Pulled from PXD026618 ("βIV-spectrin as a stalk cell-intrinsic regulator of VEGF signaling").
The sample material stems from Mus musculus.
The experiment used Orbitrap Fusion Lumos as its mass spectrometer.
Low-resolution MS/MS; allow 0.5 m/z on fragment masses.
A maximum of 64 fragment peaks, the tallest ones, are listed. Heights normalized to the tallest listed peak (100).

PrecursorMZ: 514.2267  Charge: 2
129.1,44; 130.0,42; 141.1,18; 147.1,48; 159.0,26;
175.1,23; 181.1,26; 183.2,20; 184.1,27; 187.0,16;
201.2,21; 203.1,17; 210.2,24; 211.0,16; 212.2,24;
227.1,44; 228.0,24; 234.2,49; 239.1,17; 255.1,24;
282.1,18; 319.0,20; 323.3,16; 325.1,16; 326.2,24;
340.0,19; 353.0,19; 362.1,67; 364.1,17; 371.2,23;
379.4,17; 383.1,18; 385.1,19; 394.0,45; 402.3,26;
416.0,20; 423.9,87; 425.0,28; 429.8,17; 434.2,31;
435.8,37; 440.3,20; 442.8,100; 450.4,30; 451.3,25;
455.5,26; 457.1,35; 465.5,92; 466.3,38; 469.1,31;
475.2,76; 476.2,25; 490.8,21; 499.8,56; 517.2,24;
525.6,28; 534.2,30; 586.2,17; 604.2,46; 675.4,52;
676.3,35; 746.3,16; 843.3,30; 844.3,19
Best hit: NS(+79.97)AAELGASK
Confidence: 0.99
PTMs: phosphorylation on S2
Chemical formula: C38H67N12O19P
Calculated monoisotopic mass: 1026.4383 Da
Protein match: SH2 domain-containing adapter protein E (She, Q8BSD5)
Protein positions: 79-88
Precursor neutral mass: 1026.439 Da
Order taken from the database: G7-A8
Assigned peaks: 147.1 [y1 +K] | 234.2 [y2 +S] | 362.1 [y4 +GA] | 475.2 [y5 +L] | 604.2 [y6 +E] | 675.4 [y7 +A] | 746.3 [y8 +A] | 457.1 [y9²⁺ +S(+79.97)] | 282.1 [b2 +NS(+79.97)] | 353.0 [b3 +A] | 423.9 [b4 +A] | 129.1 [y1-H2O] | 184.1 [b2-H3PO4] | 255.1 [b3-H3PO4] | 326.2 [b4-H3PO4] | 325.1 [a3] | 465.5 [precursor-H3PO4²⁺] | 425.0 [b4+i] | 476.2 [y5+i]